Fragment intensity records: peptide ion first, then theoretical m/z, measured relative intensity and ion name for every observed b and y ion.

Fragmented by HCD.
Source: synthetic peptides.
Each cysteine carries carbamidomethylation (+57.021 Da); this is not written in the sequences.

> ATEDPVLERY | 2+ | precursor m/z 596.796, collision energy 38
173.09 14 b2
182.08 3 y1
338.18 8 y2
388.72 7 y6^2
417.16 2 b4
467.22 8 y3
580.31 24 y4
679.38 14 y5
776.43 100 y6
891.46 11 y7
1020.50 7 y8

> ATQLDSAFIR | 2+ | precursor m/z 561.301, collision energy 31
173.09 14 b2
175.12 13 y1
288.20 8 y2
301.15 14 b3
354.69 1 y6^2
414.23 4 b4
435.27 19 y3
475.26 2 y8^2
506.31 17 y4
525.78 2 y9^2
529.26 1 b5
593.34 52 y5
708.37 100 y6
821.45 92 y7
949.51 33 y8

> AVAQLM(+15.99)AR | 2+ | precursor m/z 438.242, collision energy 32
171.11 69 b2
175.12 11 y1
242.15 8 b3
246.16 10 y2
317.67 4 y5^2
353.19 5 y6^2
370.21 1 b4
393.19 19 y3
506.28 63 y4
630.33 1 b6
634.33 32 y5
705.37 100 y6
804.44 3 y7

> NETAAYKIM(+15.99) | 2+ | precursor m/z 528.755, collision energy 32
166.05 32 y1
244.09 100 b2
279.14 36 y2
321.17 3 y5^2
345.14 24 b3
356.69 3 y6^2
407.23 65 y3
416.18 3 b4
487.21 4 b5
570.30 92 y4
641.33 96 y5
712.37 82 y6
778.37 1 b7
813.42 80 y7
891.46 2 b8
942.46 3 y8

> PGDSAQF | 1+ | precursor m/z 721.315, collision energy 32
155.08 15 b2
270.11 100 b3
294.14 11 y2
357.14 51 b4
428.18 57 b5
556.24 50 b6

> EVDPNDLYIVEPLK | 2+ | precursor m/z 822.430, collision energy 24
147.11 3 y1
229.12 11 b2
344.15 8 b3
357.25 33 y3
486.29 25 y4
555.24 6 b5
585.36 19 y5
650.86 100 y11^2
670.27 2 b6
698.44 28 y6
708.37 33 y12^2
783.35 5 b7
861.51 31 y7
946.42 3 b8
974.59 11 y8
1059.50 3 b9
1089.62 8 y9
1158.57 2 b10
1203.66 5 y10
1287.61 2 b11
1300.71 30 y11
1415.74 19 y12

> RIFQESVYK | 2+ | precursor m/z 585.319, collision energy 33
147.11 53 y1
270.19 5 b2
273.16 3 b4^2
310.18 68 y2
337.68 5 b5^2
381.20 8 b6^2
409.24 5 y3
417.26 8 b3
496.28 8 y4
545.32 14 b4
625.32 3 y5
674.36 32 b5
761.39 65 b6
860.46 100 b7
1023.53 39 b8

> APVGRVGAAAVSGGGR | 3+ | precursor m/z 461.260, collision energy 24
169.10 13 b2
217.11 6 y5^2
266.65 9 y6^2
268.17 3 b3
289.16 4 y3
302.16 2 y7^2
319.19 3 b7^2
346.18 29 y4
354.71 10 b8^2
390.23 33 b9^2
425.75 47 b10^2
433.22 100 y5
475.28 15 b11^2
518.80 7 b12^2
532.28 25 y6
557.81 37 y13^2
603.32 10 y7
604.33 2 b15^2
607.34 85 y14^2
637.38 2 b7
655.87 20 y15^2
674.36 2 y8
708.42 7 b8
779.45 16 b9
850.49 29 b10
949.56 4 b11

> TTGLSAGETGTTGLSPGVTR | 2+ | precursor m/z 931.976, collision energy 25
175.12 7 y1
203.10 8 b2
260.12 19 b3
276.17 15 y2
373.21 12 b4
432.26 7 y4
460.24 13 b5
529.31 85 y5
531.28 14 b6
588.30 8 b7
616.34 72 y6
717.34 17 b8
729.43 9 y7
745.88 18 y16^2
786.45 45 y8
818.39 12 b9
830.93 14 y18^2
875.41 7 b10
887.49 36 y9
976.46 7 b11
988.54 21 y10
1045.56 67 y11
1077.51 4 b12
1146.61 79 y12
1247.61 9 b14
1275.65 24 y13
1332.68 100 y14
1334.64 13 b15
1403.71 54 y15
1490.74 61 y16

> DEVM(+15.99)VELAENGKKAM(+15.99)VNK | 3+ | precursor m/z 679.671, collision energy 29
147.11 25 y1
245.08 100 b2
261.16 9 y2
344.15 29 b3
360.22 5 y3
491.18 23 b4
503.28 8 y9^2
567.80 8 y10^2
578.30 5 y5
590.25 5 b5
603.32 18 y11^2
659.86 25 y12^2
706.39 8 y6
724.38 60 y13^2
773.92 89 y14^2
847.43 72 y15^2
888.93 6 b16^2
896.97 26 y16^2
1005.55 5 y9
1134.59 6 y10